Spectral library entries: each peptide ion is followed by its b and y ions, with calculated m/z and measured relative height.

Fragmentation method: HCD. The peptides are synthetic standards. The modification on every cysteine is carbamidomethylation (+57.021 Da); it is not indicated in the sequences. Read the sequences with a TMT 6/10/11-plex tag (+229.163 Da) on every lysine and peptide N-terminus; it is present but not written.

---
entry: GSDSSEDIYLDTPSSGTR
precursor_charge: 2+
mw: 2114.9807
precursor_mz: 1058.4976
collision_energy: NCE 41
Mz: [175.119,276.167,287.192,333.188,374.224,420.220,489.251,507.252,576.283,604.305,605.309,663.315,705.353,792.357,820.380,907.384,1020.468,1096.527,1183.532,1209.611,1411.643]
rel: [29,3,14,5,10,7,71,6,15,27,5,12,95,14,8,100,19,3,11,13,3]
annotation: ["y1","y2","b1","y3","b2","y4","b3","y5","b4","y6","y11++","b5","y7","b6","y8","b7","b8","y10","b9","y11","b11"]

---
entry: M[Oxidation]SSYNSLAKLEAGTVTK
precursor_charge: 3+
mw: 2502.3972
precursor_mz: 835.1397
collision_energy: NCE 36
Mz: [376.276,377.206,464.238,477.323,551.270,576.392,677.440,702.945,714.333,728.897,734.461,738.464,785.439,795.006,805.498,838.522,849.960,885.479,895.543,913.990,915.408,934.541,964.514,977.075,1014.048,1020.591,1047.625,1064.107,1404.883,1475.920]
rel: [84,20,8,77,5,34,27,39,5,37,82,53,18,20,100,26,28,19,24,5,6,77,28,27,8,57,68,68,12,7]
annotation: ["y1","b1","b2","y2","b3","y3","y4","y9++","b4","b9++","y5","y10++","b10++","y11++","y6","y12++","b11++","b12++","y13++","b13++","b6","y7","b14++","y14++","b15++","y15++","y8","y16++","y9","y10"]

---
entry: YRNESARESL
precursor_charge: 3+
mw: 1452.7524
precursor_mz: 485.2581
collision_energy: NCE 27
Mz: [132.102,275.171,396.714,662.347]
rel: [33,33,67,100]
annotation: ["y1","b2++","b4++","y6"]

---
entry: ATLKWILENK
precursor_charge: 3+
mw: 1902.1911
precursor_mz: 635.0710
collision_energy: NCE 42
Mz: [301.207,376.276,402.255,436.802,490.319,515.339,529.842,586.384,619.361,642.926,694.937,707.447,732.445,751.479,764.469,802.003,845.529,1031.609,1058.676]
rel: [41,88,47,78,78,40,100,69,72,22,16,22,91,14,14,22,36,36,10]
annotation: ["b1","y1","b2","b4++","y2","b3","b5++","b6++","y3","b7++","y7++","b8++","y4","y8++","b9++","y9++","y5","y6","b5"]

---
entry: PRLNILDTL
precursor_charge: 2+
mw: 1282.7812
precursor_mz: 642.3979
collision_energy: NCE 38
Mz: [132.102,233.150,355.729,412.271,468.813,483.324,526.327,576.851,710.451,823.535,936.619,1051.646]
rel: [5,12,10,12,16,2,100,11,6,8,5,11]
annotation: ["y1","y2","b4++","b5++","b6++","b2","b7++","b8++","b4","b5","b6","b7"]

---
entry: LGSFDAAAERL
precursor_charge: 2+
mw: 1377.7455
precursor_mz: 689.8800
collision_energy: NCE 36
Mz: [132.102,288.203,343.254,400.276,417.246,487.308,559.320,624.333,630.357,745.384,749.403,820.440,891.477,962.514,979.484,1036.506,1091.557]
rel: [3,31,48,13,3,16,5,25,100,5,95,30,30,15,4,30,13]
annotation: ["y1","y2","b1","b2","y3","b3","y5","b10++","y6","y7","b5","b6","b7","b8","y9","y10","b9"]

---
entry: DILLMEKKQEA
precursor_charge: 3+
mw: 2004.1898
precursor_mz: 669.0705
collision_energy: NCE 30
Mz: [345.197,458.281,531.340,571.365,651.399,661.381,684.449,717.923,774.465,815.490,831.007,944.532]
rel: [100,39,92,47,24,37,34,53,55,34,61,32]
annotation: ["b1","b2","y5++","b3","b7++","y7++","b4","y8++","y9++","b5","y10++","b6"]

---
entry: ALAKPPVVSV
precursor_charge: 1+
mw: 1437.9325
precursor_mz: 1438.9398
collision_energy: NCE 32
Mz: [301.207,414.291,485.328,597.361,842.586,939.639,954.619,1025.656,1135.760,1138.740,1234.829,1321.861]
rel: [3,6,13,38,100,4,6,3,10,2,8,3]
annotation: ["b1","b2","b3","y6","b4","b5","y7","y8","b7","y9","b8","b9"]

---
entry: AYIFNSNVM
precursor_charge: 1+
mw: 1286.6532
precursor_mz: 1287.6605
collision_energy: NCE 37
Mz: [301.207,464.271,577.355,724.423,838.466,925.498,1039.541]
rel: [57,100,49,21,20,10,10]
annotation: ["b1","b2","b3","b4","b5","b6","b7"]

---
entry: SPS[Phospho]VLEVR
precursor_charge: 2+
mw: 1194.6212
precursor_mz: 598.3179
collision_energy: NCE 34
Mz: [175.119,274.187,317.202,403.230,516.314,615.382,793.406,922.448]
rel: [42,100,40,8,6,12,5,7]
annotation: ["y1","y2","b1","y3","y4","y5","b5","b6"]